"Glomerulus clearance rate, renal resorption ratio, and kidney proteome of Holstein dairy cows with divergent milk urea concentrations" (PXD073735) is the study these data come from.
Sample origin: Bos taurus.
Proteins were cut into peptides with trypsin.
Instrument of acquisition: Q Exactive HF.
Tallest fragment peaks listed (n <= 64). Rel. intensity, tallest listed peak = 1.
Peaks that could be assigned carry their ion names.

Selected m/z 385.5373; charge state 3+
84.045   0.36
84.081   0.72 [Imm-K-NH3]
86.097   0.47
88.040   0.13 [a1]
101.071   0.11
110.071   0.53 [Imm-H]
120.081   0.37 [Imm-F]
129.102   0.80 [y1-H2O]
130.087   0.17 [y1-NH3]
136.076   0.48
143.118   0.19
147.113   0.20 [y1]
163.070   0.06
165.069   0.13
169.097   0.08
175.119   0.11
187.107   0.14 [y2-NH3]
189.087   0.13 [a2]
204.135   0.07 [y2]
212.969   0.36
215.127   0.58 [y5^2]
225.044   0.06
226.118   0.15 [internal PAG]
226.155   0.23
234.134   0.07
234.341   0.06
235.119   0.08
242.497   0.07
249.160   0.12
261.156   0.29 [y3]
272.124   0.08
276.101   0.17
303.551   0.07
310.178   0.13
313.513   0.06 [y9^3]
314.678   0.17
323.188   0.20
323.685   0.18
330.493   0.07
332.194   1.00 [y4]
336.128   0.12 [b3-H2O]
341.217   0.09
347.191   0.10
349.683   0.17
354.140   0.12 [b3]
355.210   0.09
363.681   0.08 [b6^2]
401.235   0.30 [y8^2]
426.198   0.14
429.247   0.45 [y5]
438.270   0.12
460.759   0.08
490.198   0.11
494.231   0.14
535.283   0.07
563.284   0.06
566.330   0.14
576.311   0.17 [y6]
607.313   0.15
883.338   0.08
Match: DTHPKFPAGGK (confident)
Modified residues: none
Chemical formula: C52H79N15O15
Backbone bonds with an ion: 8 of 10
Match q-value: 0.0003
From protein: NADH-cytochrome b5 reductase 3 (CYB5R3, P07514)
Taxon: Bos taurus
Residues the ladder does not order: D1-T2, P4-K5